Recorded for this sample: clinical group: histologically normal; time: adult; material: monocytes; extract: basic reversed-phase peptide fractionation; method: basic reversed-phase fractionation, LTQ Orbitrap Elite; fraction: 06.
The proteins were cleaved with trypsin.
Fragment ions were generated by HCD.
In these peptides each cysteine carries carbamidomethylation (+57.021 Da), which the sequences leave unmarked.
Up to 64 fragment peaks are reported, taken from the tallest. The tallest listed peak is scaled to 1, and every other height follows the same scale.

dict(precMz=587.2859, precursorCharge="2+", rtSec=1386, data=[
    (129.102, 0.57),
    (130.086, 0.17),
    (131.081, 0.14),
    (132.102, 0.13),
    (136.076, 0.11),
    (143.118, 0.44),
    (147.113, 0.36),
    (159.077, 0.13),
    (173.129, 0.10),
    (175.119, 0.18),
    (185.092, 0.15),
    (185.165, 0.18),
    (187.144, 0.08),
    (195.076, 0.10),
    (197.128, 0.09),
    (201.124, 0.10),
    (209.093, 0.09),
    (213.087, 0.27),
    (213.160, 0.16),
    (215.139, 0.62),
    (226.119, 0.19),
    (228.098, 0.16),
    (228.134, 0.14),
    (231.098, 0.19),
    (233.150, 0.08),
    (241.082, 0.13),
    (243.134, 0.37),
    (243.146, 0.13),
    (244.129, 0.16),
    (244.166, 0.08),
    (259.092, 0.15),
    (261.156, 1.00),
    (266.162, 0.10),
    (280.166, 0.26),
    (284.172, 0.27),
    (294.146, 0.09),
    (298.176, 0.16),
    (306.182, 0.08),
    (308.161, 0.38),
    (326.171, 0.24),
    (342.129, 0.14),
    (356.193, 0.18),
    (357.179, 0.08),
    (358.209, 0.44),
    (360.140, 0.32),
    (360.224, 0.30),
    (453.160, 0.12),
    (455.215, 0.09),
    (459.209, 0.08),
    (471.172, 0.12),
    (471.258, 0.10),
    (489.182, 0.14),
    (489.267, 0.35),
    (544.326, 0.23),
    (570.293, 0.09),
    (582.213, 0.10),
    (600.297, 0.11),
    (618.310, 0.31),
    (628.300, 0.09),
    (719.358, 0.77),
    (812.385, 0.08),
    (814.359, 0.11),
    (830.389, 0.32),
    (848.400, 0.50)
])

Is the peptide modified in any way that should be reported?
Yes, as follows: cyclisation to pyroglutamate on the N-terminus.

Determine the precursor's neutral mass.
The value is 1172.557 Da, the product of (m/z − 1.00728) and 2.

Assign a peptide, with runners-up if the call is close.
(pyro)-QTIETEEVNK
Confidence: 99%

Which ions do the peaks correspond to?
y1-H2O 129.102, y1-NH3 130.086, y1 147.113, a2 185.092, TI-CO internal 187.144, b2-H2O 195.076, TI-H2O internal 197.128, b2 213.087, TI internal 215.139, ET internal 231.098, EE-H2O internal 241.082, IE internal 243.134, y2-H2O 243.146, y2-NH3 244.129, EE internal 259.092, y2 261.156, a3 298.176, b3-H2O 308.161, b3 326.171, ETE-H2O internal 342.129, ETE internal 360.140, y3 360.224, b4 455.215, TEEV internal 459.209, y4-H2O 471.258, ETEE internal 489.182, y4 489.267, y5-H2O 600.297, y5 618.310, y6 719.358, y7-H2O 830.389, y7 848.400

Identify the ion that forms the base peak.
m/z 261.156 represents y2, namely the last 2 residues (NK), charge 1+.

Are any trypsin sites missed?
None present.

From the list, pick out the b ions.
b2, b3 and b4.

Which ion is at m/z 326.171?
Ion b3 is the peak at m/z 326.171: the first 3 residues (QTI), charge 1+.